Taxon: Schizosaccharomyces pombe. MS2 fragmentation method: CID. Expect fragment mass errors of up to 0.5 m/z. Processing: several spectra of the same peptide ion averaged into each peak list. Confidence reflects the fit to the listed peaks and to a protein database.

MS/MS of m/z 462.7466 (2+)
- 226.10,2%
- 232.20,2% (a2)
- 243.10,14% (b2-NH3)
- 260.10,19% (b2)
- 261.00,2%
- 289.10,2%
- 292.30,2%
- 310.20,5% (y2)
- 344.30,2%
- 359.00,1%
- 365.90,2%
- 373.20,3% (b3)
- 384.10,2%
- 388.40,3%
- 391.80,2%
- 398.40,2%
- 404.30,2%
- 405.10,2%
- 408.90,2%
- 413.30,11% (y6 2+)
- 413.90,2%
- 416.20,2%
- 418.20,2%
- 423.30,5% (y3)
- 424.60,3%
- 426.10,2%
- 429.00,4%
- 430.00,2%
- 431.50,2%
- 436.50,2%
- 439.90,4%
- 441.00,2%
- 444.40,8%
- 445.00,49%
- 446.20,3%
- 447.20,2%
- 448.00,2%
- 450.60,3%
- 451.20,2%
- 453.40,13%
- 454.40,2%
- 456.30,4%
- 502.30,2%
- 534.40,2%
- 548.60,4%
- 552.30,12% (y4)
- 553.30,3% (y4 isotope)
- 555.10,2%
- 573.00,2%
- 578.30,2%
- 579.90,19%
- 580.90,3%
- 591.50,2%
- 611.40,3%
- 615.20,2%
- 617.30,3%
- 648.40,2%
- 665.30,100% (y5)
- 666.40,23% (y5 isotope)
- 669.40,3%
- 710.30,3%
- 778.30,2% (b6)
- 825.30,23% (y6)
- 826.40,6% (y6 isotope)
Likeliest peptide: VC[+57.0215]LEIYK (prob. 99%)
Cleavages seen: 6 of 6
Taxon: Schizosaccharomyces pombe